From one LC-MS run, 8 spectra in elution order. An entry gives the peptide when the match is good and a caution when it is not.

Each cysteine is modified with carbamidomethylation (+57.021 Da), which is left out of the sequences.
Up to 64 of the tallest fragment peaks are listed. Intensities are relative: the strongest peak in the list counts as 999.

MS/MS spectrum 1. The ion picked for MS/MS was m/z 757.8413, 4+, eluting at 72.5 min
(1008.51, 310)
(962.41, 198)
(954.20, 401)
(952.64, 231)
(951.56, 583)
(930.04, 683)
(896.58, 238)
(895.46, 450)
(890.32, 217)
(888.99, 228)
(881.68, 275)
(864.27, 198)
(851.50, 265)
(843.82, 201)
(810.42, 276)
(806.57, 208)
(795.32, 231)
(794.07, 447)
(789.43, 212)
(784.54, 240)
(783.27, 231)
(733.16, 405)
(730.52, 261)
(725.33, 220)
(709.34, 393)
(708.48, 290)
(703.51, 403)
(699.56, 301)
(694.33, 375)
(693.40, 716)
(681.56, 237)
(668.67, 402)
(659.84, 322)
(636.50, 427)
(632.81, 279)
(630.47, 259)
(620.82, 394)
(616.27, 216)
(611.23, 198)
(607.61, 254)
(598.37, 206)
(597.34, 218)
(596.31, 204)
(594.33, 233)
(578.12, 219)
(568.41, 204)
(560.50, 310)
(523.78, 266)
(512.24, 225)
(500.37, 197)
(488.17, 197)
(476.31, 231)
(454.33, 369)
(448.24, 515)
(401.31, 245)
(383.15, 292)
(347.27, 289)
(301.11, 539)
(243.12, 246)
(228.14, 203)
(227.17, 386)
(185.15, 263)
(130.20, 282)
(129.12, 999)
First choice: YHFPSSSHSHS[+79.9663]NSQNELLTTPSSSSTK as its M+1 isotope
Assignment confidence: less likely
Not ruled out: YHFPSSSHS[+79.9663]HSNSQNELLTTPSSSSTK as its M+1 isotope - less likely; YHFPSSSHSHSNS[+79.9663]QNELLTTPSSSSTK as its M+1 isotope - less likely; YHFPS[+79.9663]SSHSHSNSQNELLTTPSSSSTK as its M+1 isotope - less likely
The peaks do not settle the modification site.
Fragment annotation (first sequence): 596.31 y6, 693.40 y7, 347.27 y7 2+, 895.46 y9, 1008.51 y10, 301.11 b2, 448.24 b3, 954.20 b16 2+, 636.50 b16 3+, 129.12 y1-H2O, 783.27 b14-H3PO4 2+, 733.16 parent-H3PO4 4+, 694.33 y7 M+1, 896.58 y9 M+1

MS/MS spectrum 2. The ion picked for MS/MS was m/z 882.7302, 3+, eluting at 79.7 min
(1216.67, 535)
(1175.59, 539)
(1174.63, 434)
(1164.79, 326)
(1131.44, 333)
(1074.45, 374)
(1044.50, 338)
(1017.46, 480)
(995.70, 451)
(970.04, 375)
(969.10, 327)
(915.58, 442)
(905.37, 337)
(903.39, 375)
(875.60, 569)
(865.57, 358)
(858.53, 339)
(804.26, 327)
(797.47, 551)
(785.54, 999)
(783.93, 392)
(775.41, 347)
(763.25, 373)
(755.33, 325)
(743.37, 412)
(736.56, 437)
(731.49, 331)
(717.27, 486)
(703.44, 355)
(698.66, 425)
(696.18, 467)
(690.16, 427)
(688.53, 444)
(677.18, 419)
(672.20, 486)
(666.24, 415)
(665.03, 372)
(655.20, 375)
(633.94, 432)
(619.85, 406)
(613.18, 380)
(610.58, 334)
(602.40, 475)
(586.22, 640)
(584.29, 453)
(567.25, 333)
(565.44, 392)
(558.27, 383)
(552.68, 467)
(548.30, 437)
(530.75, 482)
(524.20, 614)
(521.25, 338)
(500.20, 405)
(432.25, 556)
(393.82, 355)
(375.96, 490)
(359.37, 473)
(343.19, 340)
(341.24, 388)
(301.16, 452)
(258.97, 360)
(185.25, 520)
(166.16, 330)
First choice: RDTNTESVNNANISCDTS[+79.9663]PLQTK as its M+1 isotope
Assignment confidence: about even
Not ruled out: RDTNTESVNNANISCDTSPLQT[+79.9663]K as its M+1 isotope - less likely
The peaks do not settle the modification site.
Fragment annotation (first sequence): 375.96 y3, 586.22 y5, 1216.67 y10, 717.27 b6, 359.37 b6 2+, 804.26 b7, 903.39 b8, 1017.46 b9, 1131.44 b10

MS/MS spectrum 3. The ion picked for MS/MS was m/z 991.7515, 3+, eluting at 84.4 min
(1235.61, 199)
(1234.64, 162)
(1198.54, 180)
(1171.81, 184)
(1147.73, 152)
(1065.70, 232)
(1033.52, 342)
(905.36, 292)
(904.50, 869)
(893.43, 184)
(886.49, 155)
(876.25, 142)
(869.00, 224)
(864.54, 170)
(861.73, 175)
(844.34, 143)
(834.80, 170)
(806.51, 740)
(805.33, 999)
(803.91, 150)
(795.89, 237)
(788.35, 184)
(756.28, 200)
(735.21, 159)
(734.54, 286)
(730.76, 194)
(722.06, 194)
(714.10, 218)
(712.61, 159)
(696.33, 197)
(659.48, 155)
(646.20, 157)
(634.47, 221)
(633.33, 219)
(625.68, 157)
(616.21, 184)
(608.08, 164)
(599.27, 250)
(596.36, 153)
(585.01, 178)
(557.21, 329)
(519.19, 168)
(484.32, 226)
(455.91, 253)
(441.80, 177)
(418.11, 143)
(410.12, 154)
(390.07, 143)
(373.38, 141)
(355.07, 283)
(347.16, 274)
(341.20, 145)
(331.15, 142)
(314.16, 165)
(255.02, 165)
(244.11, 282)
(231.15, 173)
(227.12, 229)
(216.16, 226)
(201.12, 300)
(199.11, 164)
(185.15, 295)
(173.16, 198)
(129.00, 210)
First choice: TVPEQEN[+0.9840]DESDT[+79.9663]SPESNEVATNTAATR
Assignment confidence: more likely than not
Not ruled out: TVPEQ[+0.9840]ENDESDT[+79.9663]SPESNEVATNTAATR - less likely
Fragment annotation (first sequence): 347.16 y3, 418.11 y4, 519.19 y5, 633.33 y6, 805.33 y8, 904.50 y9, 1033.52 y10, 1234.64 y12, 730.76 y14 2+, 201.12 b2, 788.35 y8-NH3, 886.49 y9-H2O, 173.16 a2, 905.36 y9 M+1

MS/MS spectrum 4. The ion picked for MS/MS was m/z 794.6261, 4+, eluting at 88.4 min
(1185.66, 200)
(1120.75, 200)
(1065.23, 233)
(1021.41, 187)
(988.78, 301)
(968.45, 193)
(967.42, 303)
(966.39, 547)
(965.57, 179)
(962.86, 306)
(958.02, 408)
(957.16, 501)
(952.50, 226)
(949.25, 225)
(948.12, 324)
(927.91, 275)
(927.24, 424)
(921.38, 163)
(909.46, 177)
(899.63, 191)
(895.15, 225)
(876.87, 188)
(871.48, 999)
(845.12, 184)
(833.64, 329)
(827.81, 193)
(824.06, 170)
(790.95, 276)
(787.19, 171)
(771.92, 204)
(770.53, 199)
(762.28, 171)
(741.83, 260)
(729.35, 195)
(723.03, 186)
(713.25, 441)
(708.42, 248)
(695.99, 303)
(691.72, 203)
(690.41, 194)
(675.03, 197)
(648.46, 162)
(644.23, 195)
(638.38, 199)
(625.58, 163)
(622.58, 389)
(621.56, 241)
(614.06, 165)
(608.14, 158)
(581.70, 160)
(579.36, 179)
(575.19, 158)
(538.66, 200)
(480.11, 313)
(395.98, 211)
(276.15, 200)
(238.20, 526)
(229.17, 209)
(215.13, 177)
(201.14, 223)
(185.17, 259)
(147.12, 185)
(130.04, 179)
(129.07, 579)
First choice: LDS[+79.9663]PALELQSKPDKSDEFKGGDEQGFEK as its M+1 isotope
Assignment confidence: almost certain
Share of listed intensity explained: 39%
Cleavages seen: 13 of 27
Species: Saccharomyces cerevisiae
Residues the ladder does not order: L1-D2, P4-A5, E7-K11, P12-K14, S15-E17, F18-K19, G21-E23, G25-F26
Fragment annotation: 147.12 y1, 276.15 y2, 480.11 y4, 608.14 y5, 909.46 y8, 966.39 y9, 621.56 y11 2+, 787.19 y14 2+, 957.16 y17 2+, 833.64 y22 3+, 871.48 y23 3+, 927.24 y25 3+, 229.17 b2, 395.98 b3, 129.07 y1-H2O, 579.36 b6-H3PO4, 708.42 b7-H3PO4, 201.14 a2, 1021.41 y27 3+ or y18 2+, 967.42 y9 M+1

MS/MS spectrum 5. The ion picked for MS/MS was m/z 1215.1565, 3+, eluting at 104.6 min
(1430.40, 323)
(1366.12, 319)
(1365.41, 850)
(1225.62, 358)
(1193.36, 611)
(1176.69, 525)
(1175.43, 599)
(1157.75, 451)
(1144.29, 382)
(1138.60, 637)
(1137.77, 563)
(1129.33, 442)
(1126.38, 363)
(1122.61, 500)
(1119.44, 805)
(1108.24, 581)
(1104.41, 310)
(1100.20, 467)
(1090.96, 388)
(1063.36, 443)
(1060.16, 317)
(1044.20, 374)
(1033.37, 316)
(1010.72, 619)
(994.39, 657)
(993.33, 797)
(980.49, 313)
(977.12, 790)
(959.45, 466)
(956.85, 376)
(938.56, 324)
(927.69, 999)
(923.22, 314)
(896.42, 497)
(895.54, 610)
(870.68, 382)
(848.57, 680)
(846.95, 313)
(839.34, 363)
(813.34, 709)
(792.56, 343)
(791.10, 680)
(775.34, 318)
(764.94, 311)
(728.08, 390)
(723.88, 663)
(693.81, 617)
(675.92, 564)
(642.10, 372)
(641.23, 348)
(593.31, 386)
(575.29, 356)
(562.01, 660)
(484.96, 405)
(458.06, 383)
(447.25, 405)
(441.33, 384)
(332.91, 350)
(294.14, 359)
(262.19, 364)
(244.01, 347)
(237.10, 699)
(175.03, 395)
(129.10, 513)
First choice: VHGISVS[+79.9663]ADFDSDNEDNEDGSFSQNGYNDNASR as its M+1 isotope
Assignment confidence: about even
Not ruled out: VHGIS[+79.9663]VSADFDSDNEDNEDGSFSQNGYNDNASR as its M+1 isotope - less likely; VHGISVSADFDS[+79.9663]DNEDNEDGSFSQNGYNDNASR as its M+1 isotope - less likely
The peaks do not settle the modification site.
Species: Saccharomyces cerevisiae
Fragment annotation (first sequence): 175.03 y1, 262.19 y2, 447.25 y4, 562.01 y5, 839.34 y7, 1138.60 y10, 1225.62 y11, 1060.16 y19 2+, 237.10 b2, 294.14 b3, 593.31 b6

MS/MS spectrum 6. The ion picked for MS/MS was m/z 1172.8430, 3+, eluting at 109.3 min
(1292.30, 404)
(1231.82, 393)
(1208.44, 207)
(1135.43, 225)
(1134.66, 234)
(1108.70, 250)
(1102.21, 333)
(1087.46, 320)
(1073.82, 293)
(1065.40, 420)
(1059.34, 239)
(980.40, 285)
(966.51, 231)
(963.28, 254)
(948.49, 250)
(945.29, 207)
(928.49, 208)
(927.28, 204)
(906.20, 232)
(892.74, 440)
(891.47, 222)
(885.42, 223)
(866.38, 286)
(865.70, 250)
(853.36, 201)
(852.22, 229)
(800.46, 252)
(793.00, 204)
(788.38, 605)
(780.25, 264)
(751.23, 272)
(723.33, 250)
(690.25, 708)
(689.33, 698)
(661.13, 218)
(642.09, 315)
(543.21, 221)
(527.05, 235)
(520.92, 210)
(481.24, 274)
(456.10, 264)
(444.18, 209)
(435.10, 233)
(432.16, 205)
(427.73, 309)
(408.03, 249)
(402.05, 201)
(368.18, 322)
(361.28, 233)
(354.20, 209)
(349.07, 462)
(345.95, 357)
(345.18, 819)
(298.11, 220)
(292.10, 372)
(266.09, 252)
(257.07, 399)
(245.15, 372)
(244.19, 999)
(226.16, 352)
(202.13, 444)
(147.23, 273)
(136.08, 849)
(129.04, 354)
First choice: YQLS[+79.9663]NANSTM[+15.9949]VENDENDDINSNYVGSTVTPK as its M+1 isotope
Assignment confidence: less likely
Not ruled out: YQLSNANSTM[+15.9949]VENDENDDINS[+79.9663]NYVGSTVTPK as its M+1 isotope - less likely; YQLSNANS[+79.9663]TM[+15.9949]VENDENDDINSNYVGSTVTPK as its M+1 isotope - less likely; YQLSNANST[+79.9663]M[+15.9949]VENDENDDINSNYVGSTVTPK as its M+1 isotope - less likely
The peaks do not settle the modification site.
Species: Saccharomyces cerevisiae
Fragment annotation (first sequence): 244.19 y2, 345.18 y3, 444.18 y4, 689.33 y7, 788.38 y8, 1065.40 y10, 690.25 y13 2+, 927.28 y17 2+, 292.10 b2, 1059.34 b9, 129.04 y1-H2O, 226.16 y2-H2O, 136.08 immonium Y

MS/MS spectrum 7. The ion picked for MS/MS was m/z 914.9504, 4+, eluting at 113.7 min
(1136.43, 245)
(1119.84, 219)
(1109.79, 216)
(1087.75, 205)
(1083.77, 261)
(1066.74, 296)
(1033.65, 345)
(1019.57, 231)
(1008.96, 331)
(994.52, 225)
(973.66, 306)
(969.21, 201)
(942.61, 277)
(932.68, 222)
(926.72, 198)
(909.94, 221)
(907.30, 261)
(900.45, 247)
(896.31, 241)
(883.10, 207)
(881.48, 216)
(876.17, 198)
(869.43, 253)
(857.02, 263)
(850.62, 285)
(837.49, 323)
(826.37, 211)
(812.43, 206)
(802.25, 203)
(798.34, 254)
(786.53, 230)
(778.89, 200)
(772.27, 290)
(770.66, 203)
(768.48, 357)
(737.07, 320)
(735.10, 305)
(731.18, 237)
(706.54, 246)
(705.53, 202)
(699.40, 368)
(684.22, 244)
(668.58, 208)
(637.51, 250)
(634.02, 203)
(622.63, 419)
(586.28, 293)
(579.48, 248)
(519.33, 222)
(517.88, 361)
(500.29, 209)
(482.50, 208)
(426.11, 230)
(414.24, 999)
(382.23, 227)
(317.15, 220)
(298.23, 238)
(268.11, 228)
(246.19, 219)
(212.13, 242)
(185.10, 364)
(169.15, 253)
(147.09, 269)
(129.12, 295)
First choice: SPNSNLAGHQSMADNPAELSDALKNS[+79.9663]NILTAPAVK as its M+1 isotope
Assignment confidence: about even
Not ruled out: SPNSNLAGHQSMADNPAELS[+79.9663]DALKNSNILTAPAVK as its M+1 isotope - less likely; SPNSNLAGHQS[+79.9663]MADNPAELSDALKNSNILTAPAVK as its M+1 isotope - less likely; SPNS[+79.9663]NLAGHQSMADNPAELSDALKNSNILTAPAVK as its M+1 isotope - less likely
The peaks do not settle the modification site.
Species: Saccharomyces cerevisiae
Fragment annotation (first sequence): 147.09 y1, 246.19 y2, 317.15 y3, 414.24 y4, 586.28 y6, 699.40 y7, 812.43 y8, 668.58 y12 2+, 1066.74 y20 2+, 185.10 b2, 500.29 b5, 684.22 b7, 129.12 y1-H2O, 973.66 y18-H2O 2+, 969.21 y19-H3PO4 2+

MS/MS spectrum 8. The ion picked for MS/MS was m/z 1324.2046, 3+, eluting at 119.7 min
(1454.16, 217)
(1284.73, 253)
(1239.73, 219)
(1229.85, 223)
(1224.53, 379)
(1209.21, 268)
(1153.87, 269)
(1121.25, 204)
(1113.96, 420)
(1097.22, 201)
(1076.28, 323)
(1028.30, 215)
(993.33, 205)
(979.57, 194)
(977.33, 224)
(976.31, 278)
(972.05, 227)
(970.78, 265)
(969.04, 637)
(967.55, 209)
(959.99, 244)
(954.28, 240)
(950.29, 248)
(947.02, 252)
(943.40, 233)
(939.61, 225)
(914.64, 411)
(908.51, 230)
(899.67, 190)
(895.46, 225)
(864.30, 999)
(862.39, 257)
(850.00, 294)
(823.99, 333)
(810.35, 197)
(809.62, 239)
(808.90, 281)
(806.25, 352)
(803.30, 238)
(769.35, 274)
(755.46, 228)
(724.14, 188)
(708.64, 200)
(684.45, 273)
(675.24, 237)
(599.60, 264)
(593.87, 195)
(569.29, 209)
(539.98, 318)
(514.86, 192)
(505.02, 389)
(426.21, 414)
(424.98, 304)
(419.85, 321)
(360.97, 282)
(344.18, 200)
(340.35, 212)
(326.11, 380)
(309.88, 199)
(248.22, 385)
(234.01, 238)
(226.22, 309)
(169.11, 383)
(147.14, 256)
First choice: NNDDDDDDSYDEYEDDVEPVNDLNRDS[+79.9663]QLNITK as its M+1 isotope
Assignment confidence: less likely
Not ruled out: NNDDDDDDSY[+79.9663]DEYEDDVEPVNDLNRDSQLNITK as its M+1 isotope - less likely; NNDDDDDDS[+79.9663]YDEYEDDVEPVNDLNRDSQLNITK as its M+1 isotope - less likely; NNDDDDDDSYDEY[+79.9663]EDDVEPVNDLNRDSQLNITK as its M+1 isotope - less likely
The peaks do not settle the modification site.
Fragment annotation (first sequence): 147.14 y1, 248.22 y2, 326.11 b3-H2O, 344.18 b3 or y3-NH3, 806.25 y13 2+ or y14-H3PO4 2+

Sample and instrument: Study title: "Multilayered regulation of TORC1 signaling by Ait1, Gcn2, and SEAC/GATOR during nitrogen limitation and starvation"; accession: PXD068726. Sample organism: Saccharomyces cerevisiae. The proteins were cleaved with trypsin. The experiment used Orbitrap Fusion Lumos as its mass spectrometer. Fragment m/z values are accurate only to about 0.5.